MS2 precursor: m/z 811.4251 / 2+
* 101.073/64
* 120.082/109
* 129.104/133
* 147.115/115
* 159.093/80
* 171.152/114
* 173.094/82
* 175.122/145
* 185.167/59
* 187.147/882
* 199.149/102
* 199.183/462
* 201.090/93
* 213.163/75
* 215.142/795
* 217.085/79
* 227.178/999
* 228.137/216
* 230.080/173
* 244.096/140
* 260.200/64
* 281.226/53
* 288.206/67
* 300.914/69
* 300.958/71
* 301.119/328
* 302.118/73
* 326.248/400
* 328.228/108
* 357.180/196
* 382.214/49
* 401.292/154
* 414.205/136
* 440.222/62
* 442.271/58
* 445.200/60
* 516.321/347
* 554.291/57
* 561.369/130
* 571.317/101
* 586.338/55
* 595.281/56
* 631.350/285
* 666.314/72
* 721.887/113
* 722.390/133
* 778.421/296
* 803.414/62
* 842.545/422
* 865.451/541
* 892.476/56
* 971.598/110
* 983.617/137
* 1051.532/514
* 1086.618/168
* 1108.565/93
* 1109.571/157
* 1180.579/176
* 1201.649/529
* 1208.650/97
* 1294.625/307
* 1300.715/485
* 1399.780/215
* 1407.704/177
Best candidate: TIINEWSFN(+0.98)DILR
Confidence in the match: near certain
Competing matches: none
Modified residues: deamidation on N9
Monoisotopic mass: 1620.8148 Da
Precursor mass error: +12.9 ppm
Matched intensity: 57%
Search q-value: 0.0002
Protein's organism: Leuconostoc gasicomitatum
Precursor neutral mass: 1620.836 Da
Peak assignments: 120.082 = imm. F, 159.093 = imm. W, 175.122 = y1, 187.147 = a2, 199.183 = internal II-CO, 215.142 = b2, 227.178 = internal II, 228.137 = internal IN, 244.096 = internal NE, 288.206 = y2, 328.228 = b3, 357.180 = internal INE, 401.292 = y3, 442.271 = b4, 516.321 = y4, 554.291 = b5-NH3, 571.317 = b5, 631.350 = y5, 778.421 = y6, 865.451 = y7, 1051.532 = y8, 1180.579 = y9, 1294.625 = y10, 1407.704 = y11

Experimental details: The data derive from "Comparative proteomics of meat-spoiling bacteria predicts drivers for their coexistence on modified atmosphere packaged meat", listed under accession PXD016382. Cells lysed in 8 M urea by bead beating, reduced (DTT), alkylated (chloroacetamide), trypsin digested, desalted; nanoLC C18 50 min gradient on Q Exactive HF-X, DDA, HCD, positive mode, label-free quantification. Conditions of this sample: material: bacterial cells; medium: meat simulation medium; time: exponential growth phase. The digestion used trypsin. MS2 spectra: HCD, acquired on Q Exactive HF-X.